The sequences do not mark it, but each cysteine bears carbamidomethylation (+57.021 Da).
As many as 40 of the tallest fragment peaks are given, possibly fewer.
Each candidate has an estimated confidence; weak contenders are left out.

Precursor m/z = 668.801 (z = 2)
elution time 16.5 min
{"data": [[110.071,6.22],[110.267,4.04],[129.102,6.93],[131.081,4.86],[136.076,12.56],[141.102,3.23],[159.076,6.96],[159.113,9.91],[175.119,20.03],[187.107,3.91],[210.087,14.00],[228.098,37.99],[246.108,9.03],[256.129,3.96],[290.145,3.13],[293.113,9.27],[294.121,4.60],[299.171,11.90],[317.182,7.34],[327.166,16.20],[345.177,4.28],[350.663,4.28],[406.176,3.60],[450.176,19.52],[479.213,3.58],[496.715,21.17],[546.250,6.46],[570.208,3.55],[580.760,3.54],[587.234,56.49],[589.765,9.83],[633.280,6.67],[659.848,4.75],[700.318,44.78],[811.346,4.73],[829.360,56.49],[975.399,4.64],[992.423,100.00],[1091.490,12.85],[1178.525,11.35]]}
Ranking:
#1 ASSVYEIHCDR	0.99
PTMs: only the fixed ones
Calculated mass: 1335.5877 Da
Matched intensity: 91%
Backbone bonds with an ion: 10 of 10
Species: Homo sapiens
Assignments:
mz,ion
110.071,imm. H
131.081,a(2)
136.076,imm. Y
159.076,b(2)
159.113,internal SV-CO
175.119,y(1)
187.107,internal SV
228.098,b(3)-H2O
246.108,b(3)
290.145,y(2)
293.113,internal YE
317.182,a(4)
327.166,b(4)-H2O
345.177,b(4)
350.663,y(5)++
406.176,y(6)-H2O++
450.176,y(3)
479.213,internal SVYE
496.715,y(7)++
546.250,y(8)++
570.208,y(4)-NH3
580.760,y(9)-H2O++
587.234,y(4)
589.765,y(9)++
633.280,y(10)++
700.318,y(5)
811.346,y(6)-H2O
829.360,y(6)
975.399,y(7)-NH3
992.423,y(7)
1091.490,y(8)
1178.525,y(9)

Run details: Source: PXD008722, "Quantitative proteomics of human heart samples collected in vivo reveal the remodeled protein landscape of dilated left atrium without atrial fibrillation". Derived from Homo sapiens. Deep label-free proteomics of cardiac biopsies taken during mitral valve surgery from patients with mitral valve regurgitation and dilated left atrium but no atrial fibrillation, comparing right atrium, left atrium and left ventricle. These runs cover only right atrial biopsies from three individuals, each pre-fractionated into 12 high-pH fractions. Sample conditions: material: right atrium biopsy; clinical group: mitral valve regurgitation; fraction: 8. The protein sample was treated with trypsin for digestion. These are HCD spectra acquired on Q Exactive.